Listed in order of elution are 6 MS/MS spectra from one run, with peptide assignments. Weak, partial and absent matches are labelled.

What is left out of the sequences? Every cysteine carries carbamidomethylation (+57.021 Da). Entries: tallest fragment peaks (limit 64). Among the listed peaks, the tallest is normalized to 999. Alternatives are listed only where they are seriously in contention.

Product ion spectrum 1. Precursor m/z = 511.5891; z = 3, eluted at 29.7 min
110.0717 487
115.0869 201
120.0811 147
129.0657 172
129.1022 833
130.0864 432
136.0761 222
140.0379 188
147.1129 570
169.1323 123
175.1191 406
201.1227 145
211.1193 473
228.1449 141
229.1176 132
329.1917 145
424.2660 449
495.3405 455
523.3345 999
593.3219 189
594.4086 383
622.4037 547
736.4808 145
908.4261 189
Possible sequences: unknown
Precursor neutral mass: 1531.745 Da

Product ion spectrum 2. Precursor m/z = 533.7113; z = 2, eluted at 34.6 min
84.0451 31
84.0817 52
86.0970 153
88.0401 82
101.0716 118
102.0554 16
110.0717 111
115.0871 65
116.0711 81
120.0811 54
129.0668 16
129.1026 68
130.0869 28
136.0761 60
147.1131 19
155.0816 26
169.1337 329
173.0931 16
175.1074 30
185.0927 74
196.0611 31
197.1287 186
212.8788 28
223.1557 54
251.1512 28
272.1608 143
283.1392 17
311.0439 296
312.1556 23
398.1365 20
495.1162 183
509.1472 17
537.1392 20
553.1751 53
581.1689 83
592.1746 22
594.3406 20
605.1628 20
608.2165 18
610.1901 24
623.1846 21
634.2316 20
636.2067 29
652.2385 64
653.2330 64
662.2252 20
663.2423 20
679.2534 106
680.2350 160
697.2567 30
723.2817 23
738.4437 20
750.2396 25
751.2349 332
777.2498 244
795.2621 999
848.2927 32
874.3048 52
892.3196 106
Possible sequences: no peptide assigned
Precursor neutral mass: 1065.408 Da

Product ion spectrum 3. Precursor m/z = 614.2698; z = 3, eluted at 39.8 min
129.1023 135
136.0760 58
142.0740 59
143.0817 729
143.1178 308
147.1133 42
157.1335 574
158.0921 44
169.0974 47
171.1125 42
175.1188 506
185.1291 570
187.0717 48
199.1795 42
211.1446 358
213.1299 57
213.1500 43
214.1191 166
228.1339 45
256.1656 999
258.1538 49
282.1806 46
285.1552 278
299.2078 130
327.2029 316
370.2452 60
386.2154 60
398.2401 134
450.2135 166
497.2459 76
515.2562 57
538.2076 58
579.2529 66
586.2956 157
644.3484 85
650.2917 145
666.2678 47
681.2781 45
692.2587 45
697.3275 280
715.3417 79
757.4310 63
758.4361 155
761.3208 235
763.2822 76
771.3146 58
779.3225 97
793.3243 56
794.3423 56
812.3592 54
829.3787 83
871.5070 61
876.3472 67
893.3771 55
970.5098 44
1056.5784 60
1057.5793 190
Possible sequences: no confident match
Precursor neutral mass: 1839.788 Da

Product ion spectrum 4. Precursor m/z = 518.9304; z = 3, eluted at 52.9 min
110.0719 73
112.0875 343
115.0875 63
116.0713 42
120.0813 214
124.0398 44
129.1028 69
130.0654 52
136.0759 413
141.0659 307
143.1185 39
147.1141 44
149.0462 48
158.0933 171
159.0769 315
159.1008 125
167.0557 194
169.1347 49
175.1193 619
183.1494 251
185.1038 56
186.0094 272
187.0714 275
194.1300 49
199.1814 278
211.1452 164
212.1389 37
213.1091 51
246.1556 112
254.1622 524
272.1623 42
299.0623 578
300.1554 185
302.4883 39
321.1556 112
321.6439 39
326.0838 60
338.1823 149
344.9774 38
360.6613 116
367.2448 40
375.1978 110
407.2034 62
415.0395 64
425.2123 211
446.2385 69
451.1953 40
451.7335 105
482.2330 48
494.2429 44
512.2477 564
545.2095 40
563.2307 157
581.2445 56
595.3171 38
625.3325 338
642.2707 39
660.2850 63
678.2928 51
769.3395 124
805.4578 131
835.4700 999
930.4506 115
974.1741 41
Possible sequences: no peptide assigned
Precursor neutral mass: 1553.769 Da

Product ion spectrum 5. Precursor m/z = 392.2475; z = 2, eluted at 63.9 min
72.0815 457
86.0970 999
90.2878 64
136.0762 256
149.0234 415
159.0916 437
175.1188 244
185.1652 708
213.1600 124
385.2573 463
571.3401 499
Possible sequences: unassigned
Precursor neutral mass: 782.480 Da

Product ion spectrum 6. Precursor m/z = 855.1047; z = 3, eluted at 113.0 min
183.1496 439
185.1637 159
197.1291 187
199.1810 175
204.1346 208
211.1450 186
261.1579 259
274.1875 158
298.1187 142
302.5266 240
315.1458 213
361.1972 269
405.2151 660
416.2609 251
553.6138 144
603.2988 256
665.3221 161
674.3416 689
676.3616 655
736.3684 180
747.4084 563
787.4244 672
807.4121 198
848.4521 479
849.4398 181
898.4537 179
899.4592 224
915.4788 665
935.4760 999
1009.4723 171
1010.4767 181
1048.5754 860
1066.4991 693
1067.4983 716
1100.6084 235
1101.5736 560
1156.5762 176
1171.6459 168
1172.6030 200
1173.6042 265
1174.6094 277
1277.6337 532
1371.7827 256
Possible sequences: none found
Precursor neutral mass: 2562.292 Da

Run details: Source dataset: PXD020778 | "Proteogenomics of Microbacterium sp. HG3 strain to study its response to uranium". Species: Microbacterium sp. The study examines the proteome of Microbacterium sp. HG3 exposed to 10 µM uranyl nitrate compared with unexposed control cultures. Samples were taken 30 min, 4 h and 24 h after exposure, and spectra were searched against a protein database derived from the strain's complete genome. Conditions of this sample: strain: HG3. Proteolysis: trypsin. MS used: Q Exactive HF.